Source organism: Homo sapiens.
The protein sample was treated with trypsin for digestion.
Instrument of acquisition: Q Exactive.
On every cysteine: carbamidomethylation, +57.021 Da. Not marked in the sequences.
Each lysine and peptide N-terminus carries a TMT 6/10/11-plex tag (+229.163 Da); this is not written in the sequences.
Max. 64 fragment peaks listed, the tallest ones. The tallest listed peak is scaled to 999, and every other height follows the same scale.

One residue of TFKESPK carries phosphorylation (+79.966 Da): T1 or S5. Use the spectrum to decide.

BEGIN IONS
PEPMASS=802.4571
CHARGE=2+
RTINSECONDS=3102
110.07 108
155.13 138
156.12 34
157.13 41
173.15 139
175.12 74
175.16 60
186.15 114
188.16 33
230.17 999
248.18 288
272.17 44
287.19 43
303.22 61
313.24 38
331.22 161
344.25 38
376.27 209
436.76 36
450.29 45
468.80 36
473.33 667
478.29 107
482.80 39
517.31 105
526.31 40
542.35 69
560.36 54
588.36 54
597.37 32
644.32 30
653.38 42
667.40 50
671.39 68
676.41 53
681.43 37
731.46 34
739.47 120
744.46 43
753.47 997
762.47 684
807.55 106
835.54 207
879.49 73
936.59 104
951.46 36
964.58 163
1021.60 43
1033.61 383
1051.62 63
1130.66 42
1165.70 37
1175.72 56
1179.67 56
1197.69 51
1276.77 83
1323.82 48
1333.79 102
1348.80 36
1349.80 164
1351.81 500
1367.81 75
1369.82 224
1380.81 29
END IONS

Evidence: b1 at 331.22, b3 at 835.54 and b4 at 964.58. Fits S5. Does not fit T1. Result: site S5, TFKES[Phospho]PK.

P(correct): 99%
Peak identities: 230.17 [tag ion], 303.22 [a1], 331.22 [b1], 376.27 [y1], 450.29 [a2], 473.33 [y2], 478.29 [b2], 482.80 [b4^2], 517.31 [b5-H3PO4^2], 542.35 [y3-H3PO4], 588.36 [y6-H3PO4^2], 671.39 [y4-H3PO4], 753.47 [p-H3PO4^2], 807.55 [a3], 835.54 [b3], 936.59 [a4], 964.58 [b4], 1033.61 [b5-H3PO4], 1130.66 [b6-H3PO4], 1175.72 [y6-H3PO4]